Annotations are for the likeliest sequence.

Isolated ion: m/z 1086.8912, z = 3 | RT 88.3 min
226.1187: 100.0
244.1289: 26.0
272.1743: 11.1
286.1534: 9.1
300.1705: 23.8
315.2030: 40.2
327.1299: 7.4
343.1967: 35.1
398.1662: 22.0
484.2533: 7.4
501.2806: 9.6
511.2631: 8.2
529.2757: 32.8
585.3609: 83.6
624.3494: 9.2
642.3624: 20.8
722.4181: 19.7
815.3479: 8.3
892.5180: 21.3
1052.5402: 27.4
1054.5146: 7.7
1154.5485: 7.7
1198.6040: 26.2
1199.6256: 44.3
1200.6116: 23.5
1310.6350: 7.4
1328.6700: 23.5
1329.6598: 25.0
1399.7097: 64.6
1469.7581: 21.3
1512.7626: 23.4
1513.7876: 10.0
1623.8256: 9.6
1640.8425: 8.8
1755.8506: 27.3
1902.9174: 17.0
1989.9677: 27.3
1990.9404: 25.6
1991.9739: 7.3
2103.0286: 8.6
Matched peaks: 585.3609 -> y5+, 722.4181 -> y6+ +H, 892.5180 -> y8+ +GL, 1052.5402 -> y9+ +C(cam), 1199.6256 -> y10+ +F, 1328.6700 -> y11+ +E, 1399.7097 -> y12+ +A, 1512.7626 -> y13+ +I, 1640.8425 -> y14+ +Q, 1755.8506 -> y15+ +D, 1902.9174 -> y16+ +F, 1989.9677 -> y17+ +S, 2103.0286 -> y18+ +L, 244.1289 -> b3+ +ATA, 343.1967 -> b4+ +V, 529.2757 -> b5+ +W, 642.3624 -> b6+ +L, 1310.6350 -> y11-H2O+, 1623.8256 -> y14-NH3+, 226.1187 -> b3-H2O+, 511.2631 -> b5-H2O+, 624.3494 -> b6-H2O+, 315.2030 -> a4+, 501.2806 -> a5+, 272.1743 -> int(WL-CO), 286.1534 -> int(VW), 300.1705 -> int(WL)
Match: ATAVWLVENTALSFDQIAEFC(cam)GLHPLEVK 0.99
Error: +2.7 ppm
Share of listed intensity explained: 79%
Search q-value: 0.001
Measured neutral mass: 3257.652 Da
Residues the ladder does not order: A1-A3, V7-A11, G22-L23, P25-K29

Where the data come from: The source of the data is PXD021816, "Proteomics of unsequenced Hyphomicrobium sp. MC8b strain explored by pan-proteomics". Source organism: Hyphomicrobium sp. MC8b. The sample: strain: MC8b; material: cells; medium: mineral minimal medium; time: exponential phase; genome: PRJEB40967. The peptides result from digestion with trypsin. Measurements were performed with Q Exactive HF as the instrument.